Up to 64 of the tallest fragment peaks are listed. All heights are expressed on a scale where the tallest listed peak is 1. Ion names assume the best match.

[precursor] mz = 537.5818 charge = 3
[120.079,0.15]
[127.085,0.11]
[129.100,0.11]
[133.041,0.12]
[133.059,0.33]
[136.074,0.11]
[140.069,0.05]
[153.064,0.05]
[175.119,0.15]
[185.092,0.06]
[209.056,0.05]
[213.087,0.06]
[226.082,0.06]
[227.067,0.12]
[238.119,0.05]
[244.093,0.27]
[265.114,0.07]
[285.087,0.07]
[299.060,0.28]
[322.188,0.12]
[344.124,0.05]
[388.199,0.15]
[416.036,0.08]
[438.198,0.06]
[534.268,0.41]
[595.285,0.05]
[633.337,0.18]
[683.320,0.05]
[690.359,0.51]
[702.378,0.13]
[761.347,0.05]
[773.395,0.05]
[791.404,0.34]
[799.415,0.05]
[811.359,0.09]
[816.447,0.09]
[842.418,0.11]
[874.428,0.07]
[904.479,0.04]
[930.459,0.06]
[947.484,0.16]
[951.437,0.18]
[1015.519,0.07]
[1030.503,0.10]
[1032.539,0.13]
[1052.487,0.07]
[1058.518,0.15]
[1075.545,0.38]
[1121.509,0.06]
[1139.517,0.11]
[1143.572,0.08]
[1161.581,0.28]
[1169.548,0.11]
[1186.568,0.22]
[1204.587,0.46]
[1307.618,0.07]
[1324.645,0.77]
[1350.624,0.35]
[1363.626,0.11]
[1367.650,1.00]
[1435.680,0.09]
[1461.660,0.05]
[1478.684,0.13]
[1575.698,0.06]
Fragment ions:
y1+ +R: 175.119
y6+: 816.447
y7+ +M: 947.484
y8+ +Q: 1075.545
y9+ +E: 1204.587
y10+ +Y: 1367.650
b2+ +DQ: 244.093
y6-NH3+: 799.415
y7-NH3+: 930.459
y8-NH3+: 1058.518
y9-H2O+: 1186.568
y10-NH3+: 1350.624
y11-NH3+: 1478.684
b2-H2O+: 226.082
b2-NH3+: 227.067
imm. Y: 136.074
Ranked matches:
#1 DQYEQMAEK[+43.0058]NRR: 0.65
#2 another sequence or form: 0.35

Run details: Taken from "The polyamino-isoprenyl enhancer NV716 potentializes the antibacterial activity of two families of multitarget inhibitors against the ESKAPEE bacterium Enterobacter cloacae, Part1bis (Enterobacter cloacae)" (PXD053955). Sample origin: Enterobacter cloacae. Sample details: strain: ATCC 23355; material: cell lysate; extract: streptavidin enrichment of click-labelled proteins. Digestion protease: trypsin. The mass spectrometer used for acquisition was Q Exactive Plus. The peak lists were processed by MaxQuant, which moves fragments of known charge to their 1+ m/z.